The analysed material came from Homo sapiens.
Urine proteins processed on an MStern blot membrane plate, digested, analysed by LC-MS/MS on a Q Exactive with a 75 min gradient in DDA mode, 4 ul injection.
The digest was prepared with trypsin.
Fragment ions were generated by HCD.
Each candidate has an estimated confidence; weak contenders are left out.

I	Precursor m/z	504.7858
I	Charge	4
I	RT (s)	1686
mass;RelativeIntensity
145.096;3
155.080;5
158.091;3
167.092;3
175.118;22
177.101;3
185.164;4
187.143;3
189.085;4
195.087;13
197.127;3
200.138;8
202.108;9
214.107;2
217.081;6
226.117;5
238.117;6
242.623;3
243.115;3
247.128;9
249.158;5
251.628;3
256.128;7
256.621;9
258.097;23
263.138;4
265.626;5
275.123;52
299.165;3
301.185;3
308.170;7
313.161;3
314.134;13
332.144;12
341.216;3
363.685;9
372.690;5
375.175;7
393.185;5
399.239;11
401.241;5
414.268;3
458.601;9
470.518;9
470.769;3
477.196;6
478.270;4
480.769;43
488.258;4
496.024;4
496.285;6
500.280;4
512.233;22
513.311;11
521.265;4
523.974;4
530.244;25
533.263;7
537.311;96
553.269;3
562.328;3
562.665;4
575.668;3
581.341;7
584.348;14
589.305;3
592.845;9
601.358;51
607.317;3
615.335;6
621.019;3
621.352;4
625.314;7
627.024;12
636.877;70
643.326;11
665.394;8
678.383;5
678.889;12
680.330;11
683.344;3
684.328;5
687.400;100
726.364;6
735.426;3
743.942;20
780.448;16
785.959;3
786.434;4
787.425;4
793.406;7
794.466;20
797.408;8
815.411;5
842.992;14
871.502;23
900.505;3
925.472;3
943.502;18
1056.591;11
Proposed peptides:
1) HHGPTITAKLYGRAPQLR | 99%
Modified residues: none
Molecular formula: C90H146N30O23
Precursor error: -1.8 ppm
Source protein: Protein AMBP (AMBP, P02760)
Location: 141-158
Ion assignments:
- y12^2+, 687.400
- y9^2+, 537.311
- y11^2+, 636.877
- b2, 275.123
- y10^2+, 601.358
- y8^2+, 480.769
- b5, 530.244
- y16^2+, 871.502
- b5-H2O, 512.233
- y1, 175.118
- y14^2+, 794.466
- y13^2+, 743.942
- b9, 943.502
- y7-NH3, 780.448
- y15^2+, 842.992
- y5, 584.348
- b3-H2O, 314.134
- int HG, 195.087
- y17^3+, 627.024
- y12-NH3^2+, 678.889
- b3, 332.144
- b6, 643.326
- y4, 513.311
- b10, 1056.591
- y7^2+, 399.239
- y12^3+, 458.601
- a2, 247.128
- y10-NH3^2+, 592.845
- b5-H2O^2+, 256.621
- b7-H2O^2+, 363.685
- y17^4+, 470.518
- b8-H2O, 797.408
- int AK, 200.138
- int GPT, 256.128
- y16^3+, 581.341
- b6-H2O, 625.314
- a6, 615.335
- b7-H2O, 726.364
- y4-NH3, 496.285
- int GPT-H2O, 238.117
- b5^2+, 265.626
- int HGPT, 393.185
- y10^3+, 401.241
- b7^2+, 372.690
- int PQ, 226.117
- b8, 815.411
- int GP, 155.080
- y15^3+ iso1, 562.665
- precursor-H2O^4+, 500.280
- int ITAK, 414.268
- y1-NH3, 158.091
- y17^4+ iso1, 470.769
- y15^3+, 562.328
- int HG-CO, 167.092
- y14-NH3^2+, 785.959
- b6-H2O^2+, 313.161
- int TAK, 301.185
- y13-NH3^2+, 735.426